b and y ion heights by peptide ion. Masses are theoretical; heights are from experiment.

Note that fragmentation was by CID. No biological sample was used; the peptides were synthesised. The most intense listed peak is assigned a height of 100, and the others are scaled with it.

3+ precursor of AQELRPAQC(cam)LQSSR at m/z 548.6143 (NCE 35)
175.095	1	y3^2
175.119	1	y1
200.103	9	b2
239.124	1	y4^2
262.151	1	y2
295.666	1	y5^2
299.669	1	b5^2
329.146	3	b3
348.195	1	b6^2
349.183	3	y3
375.682	1	y6^2
383.714	1	b7^2
439.711	1	y7^2
442.230	1	b4
447.743	4	b8^2
475.230	1	y8^2
477.242	6	y4
523.756	6	y9^2
527.759	6	b9^2
584.301	5	b10^2
590.326	3	y5
598.331	2	b5
601.807	8	y10^2
648.330	3	b11^2
658.349	23	y11^2
691.846	2	b12^2
695.383	1	b6
722.870	100	y12^2
735.362	1	b13^2
750.356	5	y6
766.421	1	b7
786.899	1	y13^2
878.415	1	y7
894.479	1	b8
949.452	1	y8
1046.505	1	y9
1054.510	1	b9
1167.594	1	b10

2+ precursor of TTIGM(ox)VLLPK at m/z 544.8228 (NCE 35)
203.103	17	b2
244.166	81	y2
285.205	1	y5^2
316.187	3	b3
357.250	95	y3
373.208	3	b4
387.233	1	y7^2
443.775	100	y8^2
470.334	10	y4
494.299	11	y9^2
520.244	4	b5
569.402	8	y5
619.312	6	b6
716.438	11	y6
732.396	52	b7
773.459	79	y7
845.480	74	b8
886.543	77	y8
942.533	5	b9
987.591	1	y9

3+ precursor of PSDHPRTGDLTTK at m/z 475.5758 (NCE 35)
147.113	7	y1
175.108	8	y3^2
185.092	12	b2
219.093	4	b4^2
248.160	6	y2
289.163	5	y5^2
300.119	30	b3
349.208	43	y3
368.198	6	y7^2
396.193	4	b7^2
437.178	34	b4
446.248	19	y8^2
462.292	52	y4
482.218	22	b9^2
494.775	49	y9^2
534.231	6	b5
538.760	7	b10^2
563.304	100	y10^2
577.319	9	y5
589.283	61	b11^2
620.818	63	y11^2
634.341	11	y6
639.807	49	b12^2
664.334	90	y12^2
690.332	5	b6
735.388	5	y7
848.401	1	b8
891.489	2	y8
988.542	4	y9

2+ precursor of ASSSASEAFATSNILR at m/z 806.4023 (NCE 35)
246.108	1	b3
288.203	6	y2
333.140	2	b4
401.287	5	y3
404.178	4	b5
461.261	1	y8^2
491.210	3	b6
515.330	17	y4
561.301	1	y10^2
602.362	42	y5
604.817	2	y11^2
620.252	11	b7
640.336	4	y12^2
683.852	10	y13^2
691.289	13	b8
703.410	44	y6
727.368	19	y14^2
770.884	5	y15^2
774.447	76	y7
838.358	15	b9
909.395	13	b10
921.515	80	y8
992.552	100	y9
1010.443	8	b11
1097.475	8	b12
1121.595	34	y10
1208.627	40	y11
1211.517	3	b13
1279.664	10	y12
1324.602	8	b14
1366.696	2	y13
1437.686	7	b15
1453.728	1	y14

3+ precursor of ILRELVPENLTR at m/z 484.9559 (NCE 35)
175.119	1	y1
192.142	1	b3^2
195.129	1	y3^2
227.175	1	b2
252.150	1	y4^2
256.663	1	b4^2
276.167	1	y2
313.205	2	b5^2
362.739	20	b6^2
365.198	100	y6^2
383.277	2	b3
389.251	1	y3
411.266	2	b7^2
414.732	3	y7^2
471.274	1	y8^2
475.787	5	b8^2
503.294	4	y4
512.319	1	b4
532.809	1	b9^2
535.796	1	y9^2
589.351	1	b10^2
613.846	2	y10^2
625.403	4	b5
632.336	2	y5
639.874	1	b11^2
670.388	1	y11^2
724.472	47	b6
729.389	29	y6
821.524	1	b7
828.457	1	y7
950.567	1	b8
1064.610	1	b9

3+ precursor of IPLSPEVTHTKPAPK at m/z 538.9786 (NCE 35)
211.144	12	b2
244.166	2	y2
324.228	4	b3
389.732	4	y7^2
411.260	5	b4
412.255	3	y4
440.256	3	y8^2
487.769	2	b9^2
489.790	11	y9^2
508.313	1	b5
554.311	1	y10^2
602.340	1	b11^2
602.838	35	y11^2
637.356	14	b6
641.398	3	y6
646.354	52	y12^2
686.385	4	b13^2
702.896	100	y13^2
736.424	1	b7
751.422	75	y14^2
778.457	2	y7
837.472	1	b8
879.505	1	y8
974.531	1	b9
978.573	1	y9
1203.673	1	b11
1204.668	1	y11

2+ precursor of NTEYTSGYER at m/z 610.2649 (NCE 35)
175.119	2	y1
216.098	37	b2
304.162	9	y2
306.143	1	y5^2
345.140	17	b3
356.667	1	y6^2
438.198	1	y7^2
467.225	8	y3
502.720	3	y8^2
508.204	22	b4
524.246	29	y4
553.243	13	y9^2
611.278	1	y5
696.284	6	b6
712.326	75	y6
753.305	2	b7
875.389	100	y7
916.368	4	b8
1004.432	68	y8
1045.411	3	b9
1105.480	1	y9